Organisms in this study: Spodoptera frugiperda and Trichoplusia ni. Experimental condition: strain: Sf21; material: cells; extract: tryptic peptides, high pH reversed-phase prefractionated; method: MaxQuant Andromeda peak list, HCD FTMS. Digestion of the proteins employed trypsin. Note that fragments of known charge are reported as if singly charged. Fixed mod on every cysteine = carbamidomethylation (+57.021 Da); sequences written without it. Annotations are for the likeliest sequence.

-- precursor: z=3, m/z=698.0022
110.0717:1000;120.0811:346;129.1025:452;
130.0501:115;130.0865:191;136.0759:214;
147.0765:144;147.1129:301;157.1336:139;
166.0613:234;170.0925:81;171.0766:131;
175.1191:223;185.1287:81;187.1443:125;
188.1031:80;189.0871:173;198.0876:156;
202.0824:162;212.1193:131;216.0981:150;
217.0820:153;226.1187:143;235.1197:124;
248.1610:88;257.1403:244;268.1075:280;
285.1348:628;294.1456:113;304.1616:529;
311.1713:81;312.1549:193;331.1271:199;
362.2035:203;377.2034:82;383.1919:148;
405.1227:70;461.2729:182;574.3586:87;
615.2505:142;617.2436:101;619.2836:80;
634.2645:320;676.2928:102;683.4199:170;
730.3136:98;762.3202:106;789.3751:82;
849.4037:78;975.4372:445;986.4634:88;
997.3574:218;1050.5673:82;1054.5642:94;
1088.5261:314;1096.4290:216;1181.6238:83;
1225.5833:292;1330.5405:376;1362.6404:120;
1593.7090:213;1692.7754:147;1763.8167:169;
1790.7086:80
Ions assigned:
  175.1191 y1 +R
  304.1616 y2 +E
  676.2928 y5 +EQD
  789.3751 y6 +I
  975.4372 y8 +GE
  1088.5261 y9 +L
  1225.5833 y10 +H
  1362.6404 y11 +H
  1593.7090 y13 +AC
  1692.7754 y14 +V
  1763.8167 y15 +A
  216.0981 b2 +QS
  198.0876 b2-H2O
  311.1713 b3-H2O
  312.1549 b3-NH3
  383.1919 b4-NH3
  849.4037 b8-H2O
  986.4634 b9-H2O
  188.1031 a2
  110.0717 Imm-H
Top candidate: QSLAVACHHLGEIEQDER (99%)
Molecular formula: C86H138N28O31S | Mass error: +2.1 ppm | Share of listed intensity explained: 37% | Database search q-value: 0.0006